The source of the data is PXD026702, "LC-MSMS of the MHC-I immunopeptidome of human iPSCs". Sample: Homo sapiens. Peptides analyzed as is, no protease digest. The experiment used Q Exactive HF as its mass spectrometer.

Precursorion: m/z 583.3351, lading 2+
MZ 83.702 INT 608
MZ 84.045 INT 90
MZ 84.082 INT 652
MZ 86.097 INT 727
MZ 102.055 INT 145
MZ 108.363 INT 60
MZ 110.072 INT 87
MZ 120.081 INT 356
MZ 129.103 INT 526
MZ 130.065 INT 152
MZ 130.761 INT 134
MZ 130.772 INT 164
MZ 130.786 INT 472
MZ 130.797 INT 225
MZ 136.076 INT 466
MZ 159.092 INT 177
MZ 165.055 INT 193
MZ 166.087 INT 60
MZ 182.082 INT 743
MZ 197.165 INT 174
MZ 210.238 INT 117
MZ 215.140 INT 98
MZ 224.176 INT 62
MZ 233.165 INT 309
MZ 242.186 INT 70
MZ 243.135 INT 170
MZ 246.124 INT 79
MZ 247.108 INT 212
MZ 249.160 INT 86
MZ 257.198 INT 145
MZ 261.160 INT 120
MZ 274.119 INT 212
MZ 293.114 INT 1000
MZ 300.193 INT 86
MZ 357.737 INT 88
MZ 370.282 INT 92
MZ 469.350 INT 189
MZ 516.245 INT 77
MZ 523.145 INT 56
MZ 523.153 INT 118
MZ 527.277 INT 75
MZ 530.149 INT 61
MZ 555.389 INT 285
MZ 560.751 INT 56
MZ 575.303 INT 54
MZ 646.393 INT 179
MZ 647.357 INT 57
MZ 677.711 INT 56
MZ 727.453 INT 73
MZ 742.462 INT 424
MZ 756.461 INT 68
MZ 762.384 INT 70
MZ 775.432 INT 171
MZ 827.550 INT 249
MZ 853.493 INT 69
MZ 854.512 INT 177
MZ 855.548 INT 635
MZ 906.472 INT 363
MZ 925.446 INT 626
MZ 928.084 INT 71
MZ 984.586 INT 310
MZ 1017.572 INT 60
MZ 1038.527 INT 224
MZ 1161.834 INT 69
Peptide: KKIVSWLEY (99%)
PTMs: none; Chemical formula: C57H88N12O14; Precursor mass error: +1.2 ppm; Matched intensity: 44%; Bonds covered: 6 of 8; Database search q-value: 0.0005
Peak assignments: 84.045 -> imm(E-18) | 84.082 -> imm(K-17) | 86.097 -> imm(L/I) | 102.055 -> imm(E) | 136.076 -> imm(Y) | 159.092 -> imm(W) | 182.082 -> y1 | 257.198 -> b2 | 293.114 -> y2-18 | 300.193 -> int(IVS) | 370.282 -> b3 | 469.350 -> b4 | 516.245 -> int(SWLE) | 742.462 -> b6 | 827.550 -> a7 | 855.548 -> b7 | 984.586 -> b8